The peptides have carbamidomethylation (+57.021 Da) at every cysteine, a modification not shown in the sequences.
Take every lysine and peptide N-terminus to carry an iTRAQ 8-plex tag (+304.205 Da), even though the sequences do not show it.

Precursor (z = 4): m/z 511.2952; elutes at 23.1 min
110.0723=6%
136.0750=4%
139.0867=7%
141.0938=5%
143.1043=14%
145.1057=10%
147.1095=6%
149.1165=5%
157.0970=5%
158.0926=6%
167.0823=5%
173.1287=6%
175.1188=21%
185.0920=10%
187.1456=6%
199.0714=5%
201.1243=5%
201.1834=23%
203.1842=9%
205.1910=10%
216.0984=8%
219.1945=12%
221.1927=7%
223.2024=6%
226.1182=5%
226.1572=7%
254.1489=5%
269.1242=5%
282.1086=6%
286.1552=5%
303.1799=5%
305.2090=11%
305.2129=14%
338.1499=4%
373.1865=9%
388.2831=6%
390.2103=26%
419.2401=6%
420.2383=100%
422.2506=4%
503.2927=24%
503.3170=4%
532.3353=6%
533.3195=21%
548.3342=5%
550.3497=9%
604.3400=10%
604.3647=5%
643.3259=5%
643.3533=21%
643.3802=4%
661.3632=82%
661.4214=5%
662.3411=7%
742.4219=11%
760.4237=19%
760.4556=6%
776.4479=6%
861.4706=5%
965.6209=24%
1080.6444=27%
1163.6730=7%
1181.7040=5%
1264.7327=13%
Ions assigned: 175.1188 [y1 +R] | 303.1799 [y2 +Q] | 390.2103 [y3 +S] | 503.2927 [y4 +L] | 604.3400 [y5 +T] | 661.3632 [y6 +G] | 760.4237 [y7 +V] | 861.4706 [y8 +T] | 420.2383 [b1 +D] | 533.3195 [b2 +I] | 965.6209 [b3 +K] | 1080.6444 [b4 +D] | 1181.7040 [b5 +T] | 158.0926 [y1-NH3] | 286.1552 [y2-NH3] | 373.1865 [y3-NH3] | 643.3533 [y6-H2O] | 742.4219 [y7-H2O] | 1163.6730 [b5-H2O] | 1264.7327 [b6-H2O] | 157.0970 [int. VG] | 173.1287 [int. TV-CO] | 201.1243 [int. TV] | 216.0984 [int. SQ] | 548.3342 [int. KD] | 661.4214 [int. IKD] | 305.2129 [cleaved tag]
Best match: DIKDTTVGTLSQR
Probability correct: 99%
Next best: -
Chemical formula: C73[13C]14H152N24[15N]2O29 | Mass error: -5.5 ppm | Matched intensity: 65% | Bond coverage: 12 of 12 | From protein: MPN domain-containing protein (PSMD7, A0ABI7WB74) | Organism: Felis catus | Measured neutral mass: 2041.152 Da | Residues the ladder does not order: none

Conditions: Taxon: Felis catus. The sample: time: 7 days post-infection. Proteins were digested with trypsin. What were the spectra measured on? TripleTOF 5600.